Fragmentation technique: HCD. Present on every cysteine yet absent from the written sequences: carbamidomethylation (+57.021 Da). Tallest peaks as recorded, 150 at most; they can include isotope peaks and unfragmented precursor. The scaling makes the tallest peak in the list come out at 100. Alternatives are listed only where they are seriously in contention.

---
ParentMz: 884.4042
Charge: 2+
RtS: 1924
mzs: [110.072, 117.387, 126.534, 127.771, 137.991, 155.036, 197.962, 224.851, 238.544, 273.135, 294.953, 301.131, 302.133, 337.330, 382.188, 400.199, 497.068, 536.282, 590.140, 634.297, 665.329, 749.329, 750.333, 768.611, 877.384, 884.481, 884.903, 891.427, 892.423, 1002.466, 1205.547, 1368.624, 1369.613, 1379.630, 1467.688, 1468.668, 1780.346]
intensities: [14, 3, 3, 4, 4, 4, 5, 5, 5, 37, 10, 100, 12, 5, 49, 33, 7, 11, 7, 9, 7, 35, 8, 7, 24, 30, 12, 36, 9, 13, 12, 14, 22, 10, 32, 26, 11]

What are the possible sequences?
HYVYADQPEEFNQK [99%]

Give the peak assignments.
301.131 b2; 382.188 b3-H2O; 273.135 a2; 891.427 y7; 749.329 b6; 400.199 b3; 1467.688 y12; 877.384 b7; 1368.624 y11; 110.072 Imm-H; 1002.466 y8-NH3; 302.133 b2 isotope; 1205.547 y10; 536.282 y4; 892.423 y7 isotope; 634.297 b5; 750.333 b6 isotope; 665.329 y5